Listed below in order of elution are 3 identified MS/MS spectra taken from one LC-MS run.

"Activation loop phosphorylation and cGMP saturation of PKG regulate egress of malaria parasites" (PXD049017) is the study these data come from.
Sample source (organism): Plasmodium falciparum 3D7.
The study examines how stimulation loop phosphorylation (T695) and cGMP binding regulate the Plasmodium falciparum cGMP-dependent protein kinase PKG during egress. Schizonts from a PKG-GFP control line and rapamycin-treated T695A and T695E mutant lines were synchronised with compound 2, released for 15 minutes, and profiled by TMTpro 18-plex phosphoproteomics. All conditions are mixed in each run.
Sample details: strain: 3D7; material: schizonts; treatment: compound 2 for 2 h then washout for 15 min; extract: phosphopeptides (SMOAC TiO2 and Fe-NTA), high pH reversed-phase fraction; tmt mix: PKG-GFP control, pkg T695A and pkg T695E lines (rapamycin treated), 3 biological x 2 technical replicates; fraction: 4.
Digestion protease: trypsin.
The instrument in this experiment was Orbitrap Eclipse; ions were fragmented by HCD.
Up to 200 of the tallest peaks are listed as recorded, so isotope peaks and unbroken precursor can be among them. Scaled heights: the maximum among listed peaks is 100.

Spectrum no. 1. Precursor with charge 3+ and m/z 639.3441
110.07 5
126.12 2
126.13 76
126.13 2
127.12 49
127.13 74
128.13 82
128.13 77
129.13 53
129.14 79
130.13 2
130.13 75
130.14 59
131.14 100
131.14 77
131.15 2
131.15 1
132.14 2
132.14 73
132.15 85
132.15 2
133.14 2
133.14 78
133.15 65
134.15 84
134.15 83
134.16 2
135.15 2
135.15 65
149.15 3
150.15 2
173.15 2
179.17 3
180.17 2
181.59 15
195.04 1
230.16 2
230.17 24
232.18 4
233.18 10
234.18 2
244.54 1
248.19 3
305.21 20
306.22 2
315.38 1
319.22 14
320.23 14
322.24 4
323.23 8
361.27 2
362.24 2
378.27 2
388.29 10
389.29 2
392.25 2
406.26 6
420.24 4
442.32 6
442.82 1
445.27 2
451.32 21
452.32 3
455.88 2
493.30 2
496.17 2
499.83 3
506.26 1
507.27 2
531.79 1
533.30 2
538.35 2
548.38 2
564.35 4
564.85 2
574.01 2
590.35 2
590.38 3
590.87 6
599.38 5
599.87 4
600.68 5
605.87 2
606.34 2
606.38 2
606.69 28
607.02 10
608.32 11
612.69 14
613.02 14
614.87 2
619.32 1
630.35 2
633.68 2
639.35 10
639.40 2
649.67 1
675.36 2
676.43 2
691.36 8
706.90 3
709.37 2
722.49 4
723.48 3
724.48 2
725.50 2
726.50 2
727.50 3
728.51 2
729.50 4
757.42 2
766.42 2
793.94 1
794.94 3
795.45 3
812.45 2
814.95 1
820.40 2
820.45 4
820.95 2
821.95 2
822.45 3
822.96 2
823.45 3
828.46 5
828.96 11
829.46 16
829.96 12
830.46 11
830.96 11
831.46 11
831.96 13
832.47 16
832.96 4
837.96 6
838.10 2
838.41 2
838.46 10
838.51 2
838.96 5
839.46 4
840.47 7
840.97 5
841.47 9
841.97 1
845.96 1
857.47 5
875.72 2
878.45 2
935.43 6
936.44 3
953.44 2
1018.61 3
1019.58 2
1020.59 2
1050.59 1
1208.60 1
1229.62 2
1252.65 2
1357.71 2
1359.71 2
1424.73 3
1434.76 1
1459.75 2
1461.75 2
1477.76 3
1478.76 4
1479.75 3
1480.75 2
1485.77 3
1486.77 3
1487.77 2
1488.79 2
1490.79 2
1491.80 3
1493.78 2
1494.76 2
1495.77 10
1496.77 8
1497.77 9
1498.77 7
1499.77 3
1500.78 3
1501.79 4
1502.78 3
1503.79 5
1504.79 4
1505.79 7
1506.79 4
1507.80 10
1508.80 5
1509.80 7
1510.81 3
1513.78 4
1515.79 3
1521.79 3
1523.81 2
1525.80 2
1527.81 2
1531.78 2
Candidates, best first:
#1 (tmtpro)-TSDT(ph)EDK(tmtpro)K(tmtpro): 99%
Residues the ladder does not order: none
Fragment matches: reporter ion at 126.12, reporter ion at 126.13, reporter ion at 126.13, reporter ion at 127.12, reporter ion at 127.13, reporter ion at 128.13, reporter ion at 128.13, reporter ion at 129.13, reporter ion at 129.14, reporter ion at 130.13, reporter ion at 130.13, reporter ion at 130.14, reporter ion at 131.14, reporter ion at 131.14, reporter ion at 131.15, reporter ion at 131.15, reporter ion at 132.14, reporter ion at 132.14, reporter ion at 132.15, reporter ion at 132.15, reporter ion at 133.14, reporter ion at 133.14, reporter ion at 133.15, reporter ion at 134.15, reporter ion at 134.15, reporter ion at 134.16, reporter ion at 135.15, reporter ion at 135.15, tag ion at 305.21, tag ion iso1 at 306.22, a1 at 378.27, b1 at 406.26, y2++ at 442.32, y2++ iso1 at 442.82, y1 at 451.32, y1 iso1 at 452.32, b2 at 493.30, y3++ at 499.83, y4++ at 564.35, y4++ iso1 at 564.85, y5-H3PO4++ at 605.87, y5-H3PO4++ iso1 at 606.38, precursor-H3PO4+++ at 606.69, precursor-H3PO4+++ iso1 at 607.02, b3 at 608.32, precursor+++ at 639.35, b4-H3PO4 at 691.36, y7-H3PO4++ at 706.90, b5-H3PO4 at 820.40, b6-H3PO4 at 935.43, b6-H3PO4 iso1 at 936.44

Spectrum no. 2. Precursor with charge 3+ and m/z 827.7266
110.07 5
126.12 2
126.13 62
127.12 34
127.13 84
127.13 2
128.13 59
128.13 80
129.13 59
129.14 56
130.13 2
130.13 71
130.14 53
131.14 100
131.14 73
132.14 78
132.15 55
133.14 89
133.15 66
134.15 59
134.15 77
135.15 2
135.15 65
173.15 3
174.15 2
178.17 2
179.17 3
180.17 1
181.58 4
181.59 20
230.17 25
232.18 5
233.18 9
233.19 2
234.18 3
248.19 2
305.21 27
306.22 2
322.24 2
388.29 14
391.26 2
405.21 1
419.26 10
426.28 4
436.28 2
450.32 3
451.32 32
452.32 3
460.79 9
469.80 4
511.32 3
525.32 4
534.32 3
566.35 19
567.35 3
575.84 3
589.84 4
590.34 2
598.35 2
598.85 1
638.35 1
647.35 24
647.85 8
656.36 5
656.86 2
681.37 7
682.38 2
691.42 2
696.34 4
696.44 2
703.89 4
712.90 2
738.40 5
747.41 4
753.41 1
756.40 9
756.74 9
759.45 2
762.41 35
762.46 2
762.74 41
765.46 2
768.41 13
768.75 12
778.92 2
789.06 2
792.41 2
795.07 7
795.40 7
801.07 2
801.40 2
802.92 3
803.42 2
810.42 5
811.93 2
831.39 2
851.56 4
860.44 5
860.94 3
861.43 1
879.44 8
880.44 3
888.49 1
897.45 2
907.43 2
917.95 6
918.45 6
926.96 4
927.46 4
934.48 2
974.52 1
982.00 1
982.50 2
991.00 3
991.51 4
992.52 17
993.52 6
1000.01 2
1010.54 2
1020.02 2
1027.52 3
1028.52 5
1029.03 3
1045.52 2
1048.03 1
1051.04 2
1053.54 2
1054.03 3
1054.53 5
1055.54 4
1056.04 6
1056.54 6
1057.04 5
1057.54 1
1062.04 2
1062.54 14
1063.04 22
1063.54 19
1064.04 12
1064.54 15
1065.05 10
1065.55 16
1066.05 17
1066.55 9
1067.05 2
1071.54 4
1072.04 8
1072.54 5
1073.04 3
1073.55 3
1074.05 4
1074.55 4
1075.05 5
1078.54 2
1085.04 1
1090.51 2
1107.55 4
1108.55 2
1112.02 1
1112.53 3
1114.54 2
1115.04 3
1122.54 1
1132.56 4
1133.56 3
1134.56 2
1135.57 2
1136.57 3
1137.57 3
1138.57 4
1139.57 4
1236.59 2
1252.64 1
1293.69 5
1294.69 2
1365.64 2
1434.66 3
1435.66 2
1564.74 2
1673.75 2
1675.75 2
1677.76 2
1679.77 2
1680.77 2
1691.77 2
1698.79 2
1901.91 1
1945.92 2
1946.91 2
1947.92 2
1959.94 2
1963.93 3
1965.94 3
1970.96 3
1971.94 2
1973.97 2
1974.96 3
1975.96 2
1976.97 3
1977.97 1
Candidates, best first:
#1 (tmtpro)-NK(tmtpro)S(ph)EEDLS(ph)EDDK(tmtpro): 99%
Residues the ladder does not order: S3-D6, L7-S8
Fragment matches: reporter ion at 126.12, reporter ion at 126.13, reporter ion at 127.12, reporter ion at 127.13, reporter ion at 127.13, reporter ion at 128.13, reporter ion at 128.13, reporter ion at 129.13, reporter ion at 129.14, reporter ion at 130.13, reporter ion at 130.13, reporter ion at 130.14, reporter ion at 131.14, reporter ion at 131.14, reporter ion at 132.14, reporter ion at 132.15, reporter ion at 133.14, reporter ion at 133.15, reporter ion at 134.15, reporter ion at 134.15, reporter ion at 135.15, reporter ion at 135.15, tag ion at 305.21, tag ion iso1 at 306.22, a1 at 391.26, b1 at 419.26, b2++ at 426.28, y1 at 451.32, y1 iso1 at 452.32, b3-H3PO4++ at 460.79, b4-H3PO4++ at 525.32, y2 at 566.35, y2 iso1 at 567.35, b5-H3PO4++ at 589.84, b5-H3PO4++ iso1 at 590.34, b6-H3PO4++ at 647.35, b6-H3PO4++ iso1 at 647.85, y3 at 681.37, y3 iso1 at 682.38, b6++ at 696.34, b7-H3PO4++ at 703.89, y4-H2O at 792.41, precursor-H3PO4+++ at 795.07, precursor-H3PO4+++ iso1 at 795.40, y4 at 810.42, b2 at 851.56, y5-H3PO4 at 879.44, y5-H3PO4 iso1 at 880.44, y6-H3PO4 at 992.52, y6-H3PO4 iso1 at 993.52, y6 at 1090.51, y7-H3PO4 at 1107.55, y7-H3PO4 iso1 at 1108.55, y8-H3PO4 at 1236.59, b6-H3PO4 at 1293.69, b6-H3PO4 iso1 at 1294.69, y9-H3PO4 at 1365.64

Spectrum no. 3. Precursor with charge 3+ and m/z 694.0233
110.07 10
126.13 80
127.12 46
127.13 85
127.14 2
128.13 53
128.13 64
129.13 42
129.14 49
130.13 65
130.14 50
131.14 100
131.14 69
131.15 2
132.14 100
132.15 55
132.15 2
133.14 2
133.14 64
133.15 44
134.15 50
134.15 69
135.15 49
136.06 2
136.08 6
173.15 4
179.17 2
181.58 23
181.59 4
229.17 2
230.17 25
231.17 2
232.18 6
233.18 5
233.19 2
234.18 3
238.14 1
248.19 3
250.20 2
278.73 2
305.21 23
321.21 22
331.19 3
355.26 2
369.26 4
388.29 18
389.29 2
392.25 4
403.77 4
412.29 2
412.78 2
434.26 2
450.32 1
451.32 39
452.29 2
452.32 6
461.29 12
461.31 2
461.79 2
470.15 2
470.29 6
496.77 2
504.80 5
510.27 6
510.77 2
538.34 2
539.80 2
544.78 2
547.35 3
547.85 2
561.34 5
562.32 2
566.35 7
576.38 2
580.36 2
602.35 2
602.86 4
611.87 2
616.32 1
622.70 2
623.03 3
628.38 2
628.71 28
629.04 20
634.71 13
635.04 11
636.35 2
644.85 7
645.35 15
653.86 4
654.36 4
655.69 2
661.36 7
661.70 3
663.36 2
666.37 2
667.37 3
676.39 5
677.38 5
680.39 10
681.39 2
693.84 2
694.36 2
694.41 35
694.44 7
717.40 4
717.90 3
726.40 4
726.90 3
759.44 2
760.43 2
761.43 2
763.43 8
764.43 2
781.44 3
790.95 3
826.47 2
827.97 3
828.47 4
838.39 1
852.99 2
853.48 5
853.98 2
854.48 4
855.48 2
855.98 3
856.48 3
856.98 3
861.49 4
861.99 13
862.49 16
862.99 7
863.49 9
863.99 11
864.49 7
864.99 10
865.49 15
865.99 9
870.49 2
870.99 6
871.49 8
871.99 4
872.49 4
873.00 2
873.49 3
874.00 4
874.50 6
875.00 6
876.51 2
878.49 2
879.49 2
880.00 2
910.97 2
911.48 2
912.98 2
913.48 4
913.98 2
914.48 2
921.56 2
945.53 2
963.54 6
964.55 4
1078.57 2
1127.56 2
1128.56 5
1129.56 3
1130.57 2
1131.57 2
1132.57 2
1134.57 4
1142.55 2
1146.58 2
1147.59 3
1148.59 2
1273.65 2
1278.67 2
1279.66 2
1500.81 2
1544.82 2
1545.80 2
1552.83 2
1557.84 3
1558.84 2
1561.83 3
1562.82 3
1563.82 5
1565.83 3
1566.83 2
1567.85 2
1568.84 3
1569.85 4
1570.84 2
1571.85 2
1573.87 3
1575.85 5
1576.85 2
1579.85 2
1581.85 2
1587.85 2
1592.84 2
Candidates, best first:
#1 (tmtpro)-K(tmtpro)S(ph)DSLT(ph)NDK(tmtpro): 95%
Residues the ladder does not order: S2-D3, S4-T6
Fragment matches: reporter ion at 126.13, reporter ion at 127.12, reporter ion at 127.13, reporter ion at 127.14, reporter ion at 128.13, reporter ion at 128.13, reporter ion at 129.13, reporter ion at 129.14, reporter ion at 130.13, reporter ion at 130.14, reporter ion at 131.14, reporter ion at 131.14, reporter ion at 131.15, reporter ion at 132.14, reporter ion at 132.15, reporter ion at 132.15, reporter ion at 133.14, reporter ion at 133.14, reporter ion at 133.15, reporter ion at 134.15, reporter ion at 134.15, reporter ion at 135.15, tag ion at 305.21, b1++ at 369.26, b2-H3PO4++ at 403.77, y1 at 451.32, y1 iso1 at 452.32, b3-H3PO4++ at 461.29, b3-H3PO4++ iso1 at 461.79, b4-H3PO4++ at 504.80, b3++ at 510.27, b3++ iso1 at 510.77, b4-H2O++ at 544.78, b5-H3PO4++ at 561.34, y2 at 566.35, precursor-H3PO4+++ at 661.36, precursor-H3PO4+++ iso1 at 661.70, y3-NH3 at 663.36, y3 at 680.39, y3 iso1 at 681.39, y4-H3PO4 at 763.43, y4-H3PO4 iso1 at 764.43, b3-H3PO4 at 921.56, y6-H3PO4 at 963.54, y6-H3PO4 iso1 at 964.55, y7-H3PO4 at 1078.57